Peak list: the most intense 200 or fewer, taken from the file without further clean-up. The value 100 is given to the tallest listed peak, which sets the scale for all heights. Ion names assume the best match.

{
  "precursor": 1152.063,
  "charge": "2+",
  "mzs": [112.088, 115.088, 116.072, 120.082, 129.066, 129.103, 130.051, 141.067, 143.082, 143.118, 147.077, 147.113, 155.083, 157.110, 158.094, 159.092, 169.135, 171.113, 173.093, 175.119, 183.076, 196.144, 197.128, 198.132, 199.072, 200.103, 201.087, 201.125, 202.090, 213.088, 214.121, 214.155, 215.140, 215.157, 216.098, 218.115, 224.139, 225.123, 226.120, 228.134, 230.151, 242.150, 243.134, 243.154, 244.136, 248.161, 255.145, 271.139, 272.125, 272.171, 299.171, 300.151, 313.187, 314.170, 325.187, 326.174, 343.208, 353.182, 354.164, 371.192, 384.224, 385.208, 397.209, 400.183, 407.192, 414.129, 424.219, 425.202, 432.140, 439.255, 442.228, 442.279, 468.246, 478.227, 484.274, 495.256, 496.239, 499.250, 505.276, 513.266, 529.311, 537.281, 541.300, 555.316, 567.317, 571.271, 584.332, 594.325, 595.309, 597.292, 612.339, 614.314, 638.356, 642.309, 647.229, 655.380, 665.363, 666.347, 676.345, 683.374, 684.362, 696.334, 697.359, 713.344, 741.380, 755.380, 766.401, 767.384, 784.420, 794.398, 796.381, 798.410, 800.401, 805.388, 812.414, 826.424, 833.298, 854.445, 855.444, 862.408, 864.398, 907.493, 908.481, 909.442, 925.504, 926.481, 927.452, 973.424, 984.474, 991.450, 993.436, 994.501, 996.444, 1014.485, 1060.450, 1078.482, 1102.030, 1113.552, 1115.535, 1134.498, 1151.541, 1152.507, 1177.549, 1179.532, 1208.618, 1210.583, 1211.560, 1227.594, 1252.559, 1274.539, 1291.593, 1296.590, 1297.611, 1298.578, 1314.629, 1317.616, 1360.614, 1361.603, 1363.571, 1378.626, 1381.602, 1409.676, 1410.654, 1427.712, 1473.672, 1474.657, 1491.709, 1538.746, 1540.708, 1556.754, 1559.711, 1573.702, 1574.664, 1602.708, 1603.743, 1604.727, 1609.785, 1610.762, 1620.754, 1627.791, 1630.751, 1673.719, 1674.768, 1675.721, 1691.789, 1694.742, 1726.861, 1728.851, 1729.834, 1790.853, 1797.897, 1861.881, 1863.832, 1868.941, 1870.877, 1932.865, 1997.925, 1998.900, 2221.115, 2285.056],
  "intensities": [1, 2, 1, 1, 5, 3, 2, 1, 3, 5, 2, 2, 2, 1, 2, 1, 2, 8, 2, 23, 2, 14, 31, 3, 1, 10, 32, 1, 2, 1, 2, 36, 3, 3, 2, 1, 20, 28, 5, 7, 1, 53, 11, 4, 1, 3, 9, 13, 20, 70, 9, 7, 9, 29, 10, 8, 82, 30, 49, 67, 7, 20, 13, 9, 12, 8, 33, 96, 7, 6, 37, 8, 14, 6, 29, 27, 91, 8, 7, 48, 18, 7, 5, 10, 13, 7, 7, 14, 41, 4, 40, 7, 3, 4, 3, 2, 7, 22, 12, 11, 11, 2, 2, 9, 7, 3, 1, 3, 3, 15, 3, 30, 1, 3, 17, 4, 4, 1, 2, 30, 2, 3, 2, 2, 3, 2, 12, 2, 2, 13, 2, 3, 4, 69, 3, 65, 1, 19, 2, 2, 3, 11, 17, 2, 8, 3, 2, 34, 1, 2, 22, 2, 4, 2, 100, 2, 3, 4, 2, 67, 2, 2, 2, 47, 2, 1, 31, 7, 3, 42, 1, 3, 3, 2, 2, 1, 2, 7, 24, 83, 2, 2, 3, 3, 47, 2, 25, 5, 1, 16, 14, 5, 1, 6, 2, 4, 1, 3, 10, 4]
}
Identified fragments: 175.119: y1 +R, 272.171: y2 +P, 343.208: y3 +A, 442.279: y4 +V, 529.311: y5 +S, 676.345: y6 +M(ox), 805.388: y7 +E, 862.408: y8 +G, 991.450: y9 +E, 1078.482: y10 +S, 1177.549: y11 +V, 1291.593: y12 +N, 1378.626: y13 +S, 1491.709: y14 +I, 1620.754: y15 +E, 1691.789: y16 +A, 1790.853: y17 +V, 242.150: b2 +QL, 371.192: b3 +E, 442.228: b4 +A, 513.266: b5 +A, 612.339: b6 +V, 683.374: b7 +A, 812.414: b8 +E, 925.504: b9 +I, 1627.791: b16, 157.110: y1-H2O, 158.094: y1-NH3, 255.145: y2-NH3, 798.410: y8-CH4SO, 927.452: y9-CH4SO, 1014.485: y10-CH4SO, 1113.552: y11-CH4SO, 1227.594: y12-CH4SO, 1314.629: y13-CH4SO, 1360.614: y13-H2O, 1361.603: y13-NH3, 1427.712: y14-CH4SO, 1556.754: y15-CH4SO, 1674.768: y16-NH3, 1726.861: y17-CH4SO, 1797.897: y18-CH4SO, 1868.941: y19-CH4SO, 224.139: b2-H2O, 225.123: b2-NH3, 353.182: b3-H2O, 354.164: b3-NH3, 424.219: b4-H2O, 425.202: b4-NH3, 495.256: b5-H2O, 496.239: b5-NH3, 594.325: b6-H2O, 595.309: b6-NH3, 665.363: b7-H2O, 666.347: b7-NH3, 794.398: b8-H2O, 907.493: b9-H2O, 1208.618: b12-NH3, 1610.762: b16-NH3, 214.155: a2, 655.380: a7, 784.420: a8, 115.088: int(AA-CO), 143.082: int(AA), 143.118: int(AV-CO), 171.113: int(AV), 173.093: int(EA-CO), 183.076: int(EA-H2O), 201.087: int(EA), 201.125: int(IS), 215.140: int(LE-CO), 243.134: int(LE), 272.125: int(EAA), 313.187: int(AAVA), 314.170: int(LEA), 385.208: int(LEAA), 112.088: immonium R-NH3, 202.090: int(EA) isotope, 215.157: a2 isotope, 243.154: b2 isotope, 244.136: int(LE) isotope
Best hit: QLEAAVAEISNVSEGEM(ox)SVAPR (prob. 0.99)
Explained intensity: 79%
Bonds covered: 20 of 21
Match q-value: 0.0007
Neutral mass: 2302.111 Da
Order not fixed by the main ion series: Q1-L2

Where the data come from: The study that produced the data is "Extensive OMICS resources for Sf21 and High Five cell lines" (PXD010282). The study's record names Spodoptera frugiperda and Trichoplusia ni. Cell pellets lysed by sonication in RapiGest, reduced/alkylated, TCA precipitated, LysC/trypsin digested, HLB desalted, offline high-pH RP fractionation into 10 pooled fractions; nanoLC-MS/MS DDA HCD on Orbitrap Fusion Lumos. Sample details: strain: Sf21; material: cells; extract: tryptic peptides, high pH reversed-phase prefractionated; method: MaxQuant Andromeda peak list, HCD FTMS. Digestion protease: trypsin. The peak lists were processed by MaxQuant, which moves fragments of known charge to their 1+ m/z.